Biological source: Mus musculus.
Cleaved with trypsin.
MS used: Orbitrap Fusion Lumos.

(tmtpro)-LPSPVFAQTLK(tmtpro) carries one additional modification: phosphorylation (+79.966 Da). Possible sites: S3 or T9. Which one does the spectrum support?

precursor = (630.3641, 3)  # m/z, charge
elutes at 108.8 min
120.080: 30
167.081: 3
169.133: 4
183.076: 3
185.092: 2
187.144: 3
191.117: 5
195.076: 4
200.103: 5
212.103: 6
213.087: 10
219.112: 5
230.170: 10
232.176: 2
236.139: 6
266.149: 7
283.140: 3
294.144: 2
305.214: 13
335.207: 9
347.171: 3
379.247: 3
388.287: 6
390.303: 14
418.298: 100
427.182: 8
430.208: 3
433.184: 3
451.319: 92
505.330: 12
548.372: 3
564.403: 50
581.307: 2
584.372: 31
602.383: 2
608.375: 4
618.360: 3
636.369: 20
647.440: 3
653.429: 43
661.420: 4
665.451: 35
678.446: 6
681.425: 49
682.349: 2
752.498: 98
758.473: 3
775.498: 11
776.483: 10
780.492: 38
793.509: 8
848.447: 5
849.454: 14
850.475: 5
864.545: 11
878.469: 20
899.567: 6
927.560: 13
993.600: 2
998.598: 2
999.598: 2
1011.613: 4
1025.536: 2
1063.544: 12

The assignment to S3 agrees with y(3) at 665.451, y(5) at 864.545 and b(5) at 878.469, while the assignment to T9 does not. The peptide is (tmtpro)-LPS(ph)PVFAQTLK(tmtpro); the site is S3.

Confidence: 99%
Peaks accounted for: b(1) at 418.298, y(1) at 451.319, y(2) at 564.403, b(4)-98 at 681.425, b(5)-98 at 780.492, y(3) at 665.451, b(3)-98 at 584.372, F immonium at 120.080, b(5) at 878.469, a(1) at 390.303, b(6)-98 at 927.560, intact tag at 305.214, y(5) at 864.545, y(4)-18 at 775.498, y(4)-17 at 776.483, y(4) at 793.509, int. FA at 219.112, int. AQ at 200.103, int. FA-28 at 191.117, a(5) at 850.475, y(6) at 1011.613, int. FAQ at 347.171, y(3)-18 at 647.440, b(6) at 1025.536, b(7)-98 isotope at 999.598, b(7)-98 at 998.598, y(6)-18 at 993.600, b(3) at 682.349